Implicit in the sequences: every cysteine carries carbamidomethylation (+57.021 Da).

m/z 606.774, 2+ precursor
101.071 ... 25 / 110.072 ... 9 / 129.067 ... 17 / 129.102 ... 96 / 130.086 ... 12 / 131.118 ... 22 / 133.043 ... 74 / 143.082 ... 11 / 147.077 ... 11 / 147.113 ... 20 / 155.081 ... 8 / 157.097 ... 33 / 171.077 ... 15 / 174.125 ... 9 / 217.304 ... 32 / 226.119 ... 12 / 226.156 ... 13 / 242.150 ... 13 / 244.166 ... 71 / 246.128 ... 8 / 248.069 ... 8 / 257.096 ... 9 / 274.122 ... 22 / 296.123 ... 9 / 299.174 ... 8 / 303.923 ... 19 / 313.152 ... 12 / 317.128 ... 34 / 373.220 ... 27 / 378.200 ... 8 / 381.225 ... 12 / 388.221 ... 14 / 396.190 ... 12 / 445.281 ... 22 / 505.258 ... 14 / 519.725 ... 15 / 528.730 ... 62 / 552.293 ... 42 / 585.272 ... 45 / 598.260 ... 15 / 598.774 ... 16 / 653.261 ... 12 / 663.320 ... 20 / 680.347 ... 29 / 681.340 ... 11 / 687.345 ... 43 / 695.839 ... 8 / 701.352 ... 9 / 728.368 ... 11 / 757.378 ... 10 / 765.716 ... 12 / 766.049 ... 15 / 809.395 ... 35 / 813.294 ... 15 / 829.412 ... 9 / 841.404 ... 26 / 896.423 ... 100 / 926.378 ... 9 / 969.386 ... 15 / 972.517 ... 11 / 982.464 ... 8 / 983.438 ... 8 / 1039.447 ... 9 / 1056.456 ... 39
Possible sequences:
#1 (+43.01)-LCSEQGNHPK 0.90
Modified residues: carbamylation on the N-terminus | Chemical formula: C48H77N17O18S | Theoretical neutral mass: 1211.5353 Da | Backbone bonds with an ion: 8 of 9 | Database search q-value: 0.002 | Species: Mus musculus | Observed mass: 1211.533 Da
Assigned peaks:
101.071 ... 25 <imm(Q)> / 110.072 ... 9 <imm(H)> / 129.067 ... 17 <unassigned> / 129.102 ... 96 <a1> / 130.086 ... 12 <y1-NH3> / 131.118 ... 22 <unassigned> / 133.043 ... 74 <imm(C(cam))> / 143.082 ... 11 <unassigned> / 147.077 ... 11 <unassigned> / 147.113 ... 20 <y1> / 155.081 ... 8 <unassigned> / 157.097 ... 33 <b1> / 171.077 ... 15 <unassigned> / 174.125 ... 9 <unassigned> / 217.304 ... 32 <unassigned> / 226.119 ... 12 <unassigned> / 226.156 ... 13 <y2-H2O> / 242.150 ... 13 <unassigned> / 244.166 ... 71 <y2> / 246.128 ... 8 <unassigned> / 248.069 ... 8 <int. CS> / 257.096 ... 9 <unassigned> / 274.122 ... 22 <unassigned> / 296.123 ... 9 <unassigned> / 299.174 ... 8 <unassigned> / 303.923 ... 19 <unassigned> / 313.152 ... 12 <unassigned> / 317.128 ... 34 <b2> / 373.220 ... 27 <unassigned> / 378.200 ... 8 <unassigned> / 381.225 ... 12 <y3> / 388.221 ... 14 <unassigned> / 396.190 ... 12 <y7-H2O^2> / 445.281 ... 22 <unassigned> / 505.258 ... 14 <unassigned> / 519.725 ... 15 <y9-H2O^2> / 528.730 ... 62 <y9^2> / 552.293 ... 42 <y5> / 585.272 ... 45 <unassigned> / 598.260 ... 15 <p-NH3^2> / 598.774 ... 16 <unassigned> / 653.261 ... 12 <unassigned> / 663.320 ... 20 <y6-NH3> / 680.347 ... 29 <y6> / 681.340 ... 11 <unassigned> / 687.345 ... 43 <unassigned> / 695.839 ... 8 <unassigned> / 701.352 ... 9 <unassigned> / 728.368 ... 11 <unassigned> / 757.378 ... 10 <unassigned> / 765.716 ... 12 <unassigned> / 766.049 ... 15 <unassigned> / 809.395 ... 35 <y7> / 813.294 ... 15 <unassigned> / 829.412 ... 9 <unassigned> / 841.404 ... 26 <unassigned> / 896.423 ... 100 <y8> / 926.378 ... 9 <unassigned> / 969.386 ... 15 <b8> / 972.517 ... 11 <unassigned> / 982.464 ... 8 <unassigned> / 983.438 ... 8 <unassigned> / 1039.447 ... 9 <unassigned> / 1056.456 ... 39 <y9>

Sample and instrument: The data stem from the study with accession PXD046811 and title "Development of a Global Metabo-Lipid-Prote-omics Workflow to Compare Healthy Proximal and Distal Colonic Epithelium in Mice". Species of origin: Mus musculus. Sample conditions: genotype: wild type; health: healthy. Digested with trypsin. Acquisition: HCD on Q Exactive HF-X.